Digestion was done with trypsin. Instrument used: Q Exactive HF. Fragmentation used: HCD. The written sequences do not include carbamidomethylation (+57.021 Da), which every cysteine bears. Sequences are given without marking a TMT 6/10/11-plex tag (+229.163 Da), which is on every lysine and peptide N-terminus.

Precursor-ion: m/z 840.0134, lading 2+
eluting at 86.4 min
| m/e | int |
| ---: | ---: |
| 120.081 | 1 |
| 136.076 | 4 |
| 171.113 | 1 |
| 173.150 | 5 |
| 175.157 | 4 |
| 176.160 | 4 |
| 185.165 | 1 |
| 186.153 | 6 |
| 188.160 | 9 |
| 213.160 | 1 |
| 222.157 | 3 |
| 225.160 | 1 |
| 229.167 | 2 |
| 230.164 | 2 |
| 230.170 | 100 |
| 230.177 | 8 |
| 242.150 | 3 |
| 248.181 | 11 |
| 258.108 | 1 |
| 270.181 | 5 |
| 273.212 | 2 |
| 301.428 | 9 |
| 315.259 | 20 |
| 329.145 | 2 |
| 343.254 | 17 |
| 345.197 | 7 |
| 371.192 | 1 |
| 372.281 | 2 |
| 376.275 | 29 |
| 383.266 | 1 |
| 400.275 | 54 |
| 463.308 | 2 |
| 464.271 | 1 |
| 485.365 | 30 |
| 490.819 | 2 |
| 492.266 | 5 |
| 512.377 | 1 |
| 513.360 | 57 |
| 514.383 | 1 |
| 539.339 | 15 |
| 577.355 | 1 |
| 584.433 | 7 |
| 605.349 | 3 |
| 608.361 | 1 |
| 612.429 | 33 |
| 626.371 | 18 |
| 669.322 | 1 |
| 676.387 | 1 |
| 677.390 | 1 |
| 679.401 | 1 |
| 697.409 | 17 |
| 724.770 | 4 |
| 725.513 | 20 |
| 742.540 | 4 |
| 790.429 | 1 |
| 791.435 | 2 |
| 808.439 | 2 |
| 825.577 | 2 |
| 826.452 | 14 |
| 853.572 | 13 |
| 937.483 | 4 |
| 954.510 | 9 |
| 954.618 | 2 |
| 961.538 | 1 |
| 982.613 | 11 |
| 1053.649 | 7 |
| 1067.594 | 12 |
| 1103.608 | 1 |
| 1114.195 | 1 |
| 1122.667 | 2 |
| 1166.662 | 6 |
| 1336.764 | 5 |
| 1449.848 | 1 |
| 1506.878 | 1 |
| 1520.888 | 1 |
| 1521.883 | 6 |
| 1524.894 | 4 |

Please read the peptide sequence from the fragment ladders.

The precursor at m/z 840.0134, charge 2+, has a neutral mass of 1678.012 Da.

Start at 19.018 (water plus a proton) and follow the y series from the C-terminus:
y1 376.275: +357.257 = K(+229.16)
y2 539.339: +163.064 = Y
y3 626.371: +87.032 = S
y4 697.409: +71.038 = A
y5 826.452: +129.043 = E
y6 954.510: +128.058 = Q
y7 1067.594: +113.084 = L/I
y8 1166.662: +99.068 = V
y10 1336.764: +170.102 = possibly A + V, or G + L/I (order not shown)
The gap from the last y ion to the whole peptide (MH+) is 342.26, which corresponds to L/I with the terminal +229.16

Start at 1.007 (a proton) and follow the b series from the N-terminus:
b1 343.254: +342.247 = L/I with the terminal +229.16
b2 400.275: +57.021 = G
b3 513.360: +113.085 = L/I
b4 612.429: +99.069 = V
b5 725.513: +113.084 = L/I
b6 853.572: +128.059 = Q
b7 982.613: +129.041 = E
b8 1053.649: +71.036 = A
Mass difference, last b ion to MH+ minus H2O: 607.36 = a stretch of undetermined residues

Record: peptide LGIVLQEASYK, matched; mass 1678.007 Da, calculated. The mass differences alone cannot distinguish L from I.

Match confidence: 99%
Annotation: 136.08 = immonium Y, 171.11 = int(GI), 185.17 = int(IV-CO), 213.16 = int(IV), 230.17 = cleaved tag, 242.15 = int(LQ), 258.11 = int(QE), 270.18 = int(GIV), 315.26 = a1, 329.15 = int(QEA), 343.25 = b1, 371.19 = int(LQE), 372.28 = a2, 376.28 = y1, 383.27 = int(GIVL), 400.28 = b2, 485.37 = a3, 513.36 = b3, 539.34 = y2, 584.43 = a4, 608.36 = y3-H2O, 612.43 = b4, 626.37 = y3, 679.40 = y4-H2O, 697.41 = y4, 725.51 = b5, 808.44 = y5-H2O, 825.58 = a6, 826.45 = y5, 853.57 = b6, 937.48 = y6-NH3, 954.51 = y6, 954.62 = a7, 982.61 = b7, 1053.65 = b8, 1067.59 = y7, 1122.67 = b9-H2O, 1166.66 = y8, 1336.76 = y10